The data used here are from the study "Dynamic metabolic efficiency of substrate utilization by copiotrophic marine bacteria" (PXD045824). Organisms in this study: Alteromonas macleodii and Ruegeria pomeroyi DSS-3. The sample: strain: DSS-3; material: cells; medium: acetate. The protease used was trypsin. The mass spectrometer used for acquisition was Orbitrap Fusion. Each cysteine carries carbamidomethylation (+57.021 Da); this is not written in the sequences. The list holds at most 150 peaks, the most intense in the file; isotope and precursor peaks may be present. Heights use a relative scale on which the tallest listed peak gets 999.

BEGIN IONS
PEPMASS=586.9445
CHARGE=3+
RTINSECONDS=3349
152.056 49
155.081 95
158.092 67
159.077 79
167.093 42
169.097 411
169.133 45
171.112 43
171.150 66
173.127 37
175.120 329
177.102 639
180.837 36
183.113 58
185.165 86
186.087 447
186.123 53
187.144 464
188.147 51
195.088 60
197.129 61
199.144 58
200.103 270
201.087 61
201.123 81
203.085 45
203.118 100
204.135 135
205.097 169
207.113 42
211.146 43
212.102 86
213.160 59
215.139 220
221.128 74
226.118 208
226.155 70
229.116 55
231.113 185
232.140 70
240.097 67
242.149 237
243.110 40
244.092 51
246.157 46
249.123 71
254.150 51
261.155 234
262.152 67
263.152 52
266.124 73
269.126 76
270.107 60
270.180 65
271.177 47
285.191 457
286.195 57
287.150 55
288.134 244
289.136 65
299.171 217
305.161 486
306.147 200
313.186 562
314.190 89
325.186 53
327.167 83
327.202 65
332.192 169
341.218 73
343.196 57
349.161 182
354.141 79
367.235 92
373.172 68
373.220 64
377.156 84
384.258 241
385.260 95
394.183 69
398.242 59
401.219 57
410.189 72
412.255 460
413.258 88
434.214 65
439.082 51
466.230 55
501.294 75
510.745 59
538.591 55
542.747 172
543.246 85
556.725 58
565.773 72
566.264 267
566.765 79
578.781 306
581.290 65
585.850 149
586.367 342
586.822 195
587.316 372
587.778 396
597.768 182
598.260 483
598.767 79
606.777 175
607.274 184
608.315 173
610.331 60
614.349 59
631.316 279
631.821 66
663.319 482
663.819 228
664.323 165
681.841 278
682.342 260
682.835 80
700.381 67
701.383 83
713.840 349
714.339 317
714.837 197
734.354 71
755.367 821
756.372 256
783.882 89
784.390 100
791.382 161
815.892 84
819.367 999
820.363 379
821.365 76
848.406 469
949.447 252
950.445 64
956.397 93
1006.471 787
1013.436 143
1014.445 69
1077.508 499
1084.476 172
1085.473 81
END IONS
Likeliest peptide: GAGFTLQAGHPNEM(ox)AGGK (confidence 0.99)
Formula: C74H115N23O25S; Calculated mass: 1757.8155 Da; Matched intensity: 43%; Bond coverage: 11 of 17; Species: Ruegeria pomeroyi; Precursor neutral mass: 1757.812 Da
Peak identities:
y2	204.14
y3	261.16
y4	332.19
y8	819.37
y8++	410.19
y10	1013.44
y11	1084.48
y11++	542.75
y12++	606.78
y13++	663.32
y14++	713.84
y16++	815.89
b3	186.09
y2-H2O	186.12
y8-CH4SO	755.37
y10-CH4SO	949.45
y12-H2O++	597.77
y12-NH3++	598.26
y13-CH4SO++	631.32
y14-CH4SO++	681.84
b11-NH3++	510.75
a3	158.09
internal AGH	266.12
internal GFT-H2O	288.13
internal GFT	306.15
internal LQA	313.19
internal TLQ-H2O	325.19
internal TLQ	343.20
internal HPN	349.16
internal QAGH	394.18
internal GFT-H2O isotope	289.14
internal LQA isotope	314.19
y11++ isotope	543.25
y12-NH3++ isotope	598.77
y12++ isotope	607.27
y13-CH4SO++ isotope	631.82
y13++ isotope	663.82
y13++ 2nd isotope	664.32
y14-CH4SO++ isotope	682.34
y14++ isotope	714.34
y14++ 2nd isotope	714.84
y8-CH4SO isotope	756.37
y8 isotope	820.36
y8 2nd isotope	821.37
y10-CH4SO isotope	950.45
y10 isotope	1014.45
y11 isotope	1085.47